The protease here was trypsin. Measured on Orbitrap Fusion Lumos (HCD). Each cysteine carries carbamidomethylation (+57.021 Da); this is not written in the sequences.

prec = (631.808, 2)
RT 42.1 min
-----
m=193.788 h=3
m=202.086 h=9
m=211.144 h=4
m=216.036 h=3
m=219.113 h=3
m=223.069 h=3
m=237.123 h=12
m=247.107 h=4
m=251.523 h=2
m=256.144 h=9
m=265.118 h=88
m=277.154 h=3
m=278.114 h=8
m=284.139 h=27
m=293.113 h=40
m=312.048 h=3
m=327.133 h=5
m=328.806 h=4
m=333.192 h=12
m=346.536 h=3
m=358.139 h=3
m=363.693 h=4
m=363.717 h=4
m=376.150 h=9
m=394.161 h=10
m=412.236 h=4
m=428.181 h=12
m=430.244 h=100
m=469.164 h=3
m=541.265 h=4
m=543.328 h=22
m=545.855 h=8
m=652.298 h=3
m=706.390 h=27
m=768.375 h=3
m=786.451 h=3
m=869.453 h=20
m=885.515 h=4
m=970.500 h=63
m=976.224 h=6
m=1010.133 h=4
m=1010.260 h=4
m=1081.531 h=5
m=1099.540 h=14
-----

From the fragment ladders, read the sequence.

Neutral precursor mass: 1261.601 Da, from m/z 631.808 at charge 2+.

The y-ion series, read from the C-terminus, with a start of 19.018 (water plus a proton):
y2 333.192: +314.174 = a gap that may be K + W (this step gives no order)
y3 430.244: +97.052 = P
y4 543.328: +113.084 = L/I
y5 706.390: +163.062 = Y
y6 869.453: +163.063 = Y
y7 970.500: +101.047 = T
y8 1099.540: +129.040 = E
How far from the last y ion to MH+? 163.07 = Y

We read the b series from the N-terminus, starting from a proton (1.007):
b2 293.113: +292.106 = a gap that may be E + Y (this step gives no order)
b3 394.161: +101.048 = T

Together the steps give YETYYLP<314.174>, with each open stretch written as its mass. L stands for leucine or isoleucine, which have the same mass.

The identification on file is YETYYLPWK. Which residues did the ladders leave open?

Gap 314.174 -> WK (314.174)
Total: 1261.602 Da calculated, 1261.601 Da from the precursor.

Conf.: 99%
Peaks accounted for: 333.192 [y2], 430.244 [y3], 543.328 [y4], 706.390 [y5], 869.453 [y6], 970.500 [y7], 1099.540 [y8], 293.113 [b2], 394.161 [b3], 412.236 [y3-18], 1081.531 [y8-18], 541.265 [y8-18^2+], 376.150 [b3-18], 265.118 [a2], 211.144 [LP internal], 256.144 [PW-28 internal], 277.154 [YL internal], 284.139 [PW internal], 327.133 [YY internal], 428.181 [TYY internal]